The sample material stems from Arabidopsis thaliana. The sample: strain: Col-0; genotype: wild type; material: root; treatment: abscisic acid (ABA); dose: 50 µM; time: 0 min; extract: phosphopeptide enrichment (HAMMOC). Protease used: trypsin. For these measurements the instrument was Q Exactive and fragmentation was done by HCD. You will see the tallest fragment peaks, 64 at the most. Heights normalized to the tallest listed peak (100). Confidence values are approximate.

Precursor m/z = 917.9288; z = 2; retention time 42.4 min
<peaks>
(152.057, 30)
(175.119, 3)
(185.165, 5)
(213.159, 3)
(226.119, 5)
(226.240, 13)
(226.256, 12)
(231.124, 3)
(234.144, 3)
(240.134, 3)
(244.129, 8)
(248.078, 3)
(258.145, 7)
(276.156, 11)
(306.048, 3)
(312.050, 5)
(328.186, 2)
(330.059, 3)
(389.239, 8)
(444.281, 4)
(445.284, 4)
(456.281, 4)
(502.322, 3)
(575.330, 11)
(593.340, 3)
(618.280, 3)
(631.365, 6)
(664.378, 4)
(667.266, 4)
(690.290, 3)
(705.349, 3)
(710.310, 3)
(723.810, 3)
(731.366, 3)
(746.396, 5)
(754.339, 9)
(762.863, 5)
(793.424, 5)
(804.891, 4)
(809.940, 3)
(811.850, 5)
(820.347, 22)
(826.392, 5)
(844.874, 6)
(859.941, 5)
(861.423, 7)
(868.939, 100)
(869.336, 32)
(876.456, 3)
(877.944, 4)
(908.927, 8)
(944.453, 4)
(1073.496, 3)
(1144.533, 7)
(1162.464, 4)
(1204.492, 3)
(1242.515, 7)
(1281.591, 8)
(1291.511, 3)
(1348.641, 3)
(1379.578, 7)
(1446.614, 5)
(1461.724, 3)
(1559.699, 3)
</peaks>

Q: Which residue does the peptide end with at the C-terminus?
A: Lysine (K)

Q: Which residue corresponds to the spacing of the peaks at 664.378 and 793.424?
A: Between the peaks lies a gap of 129.046, matching glutamate (E), for which the residue mass is 129.043.

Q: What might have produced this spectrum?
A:
1. LVDKHAET[Phospho]DDELLEK	confident, 99%

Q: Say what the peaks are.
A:
276.16 → y2
389.24 → y3
502.32 → y4
631.37 → y5
746.40 → y6
861.42 → y7
1242.52 → y10
1379.58 → y11
690.29 → y11++
754.34 → y12++
811.85 → y13++
213.16 → b2
328.19 → b3
456.28 → b4
593.34 → b5
664.38 → b6
793.42 → b7
1204.49 → b10
667.27 → b11++
1446.61 → b12
723.81 → b12++
1559.70 → b13
844.87 → b14++
258.15 → y2-H2O
944.45 → y8-H3PO4
1073.50 → y9-H3PO4
1144.53 → y10-H3PO4
1281.59 → y11-H3PO4
705.35 → y12-H3PO4++
762.86 → y13-H3PO4++
575.33 → b5-H2O
876.46 → b8-H3PO4
618.28 → b11-H3PO4++
1348.64 → b12-H3PO4
1461.72 → b13-H3PO4
731.37 → b13-H3PO4++
185.17 → a2
868.94 → precursor-H3PO4++
908.93 → precursor-H2O++
244.13 → internal DK

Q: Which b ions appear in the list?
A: b2, b3, b4, b5, b6, b7, b10, b11, b12, b13 and b14.

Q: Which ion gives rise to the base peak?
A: m/z 868.939, ion precursor-H3PO4++, the whole peptide after loss of phosphoric acid.

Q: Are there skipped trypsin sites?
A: Missed cleavages: 1; C-terminal to K4.